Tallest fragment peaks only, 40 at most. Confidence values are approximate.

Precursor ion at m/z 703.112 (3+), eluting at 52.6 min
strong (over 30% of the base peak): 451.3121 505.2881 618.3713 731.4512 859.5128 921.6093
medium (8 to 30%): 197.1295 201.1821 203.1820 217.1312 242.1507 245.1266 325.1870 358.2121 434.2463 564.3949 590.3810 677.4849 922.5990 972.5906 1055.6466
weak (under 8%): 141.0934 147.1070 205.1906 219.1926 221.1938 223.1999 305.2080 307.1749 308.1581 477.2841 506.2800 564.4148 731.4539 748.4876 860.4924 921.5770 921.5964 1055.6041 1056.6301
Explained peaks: 451.3121 [y1 +K(itraq8)], 564.3949 [y2 +L], 677.4849 [y3 +L], 921.6093 [y5 +PF], 434.2463 [b1 +(itraq8)-E], 505.2881 [b2 +A], 618.3713 [b3 +L], 731.4539 [b4 +L], 859.5128 [b5 +Q], 972.5906 [b6 +I], 1055.6466 [b7-H2O], 1056.6301 [b7-NH3], 477.2841 [a2], 590.3810 [a3], 217.1312 [internal PF-CO], 245.1266 [internal PF], 358.2121 [internal IPF], 305.2080 [cleaved tag]
First choice: (itraq8)-EALLQITIPFLLK(itraq8) [99%]
Modified residues: an iTRAQ 8-plex tag on the N-terminus and an iTRAQ 8-plex tag on K13
Molecular formula: C87[13C]14H171N21[15N]2O24
Monoisotopic mass: 2106.3278 Da
Protein match: Protein Niban 2 (Niban2, Q8R1F1)
Position in protein: 494-506
Organism: Mus musculus
Observed mass: 2106.314 Da
Order not shown by the fragments: T7-I8, P9-F10

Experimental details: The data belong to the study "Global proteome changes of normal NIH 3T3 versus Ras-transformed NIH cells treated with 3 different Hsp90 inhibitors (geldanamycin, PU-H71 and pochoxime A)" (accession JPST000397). Organism: Mus musculus. The sample: material: cultured fibroblast cells; time: 24 h treatment; medium: DMEM with 10% fetal bovine serum; mixed in run: normal NIH-3T3 and Ras-transformed NIH-3T3 cells treated with vehicle (DMSO), geldanamycin, PU-H71 or pochoxime A. The digesting enzyme was trypsin. Note that the instrument was TripleTOF 5600.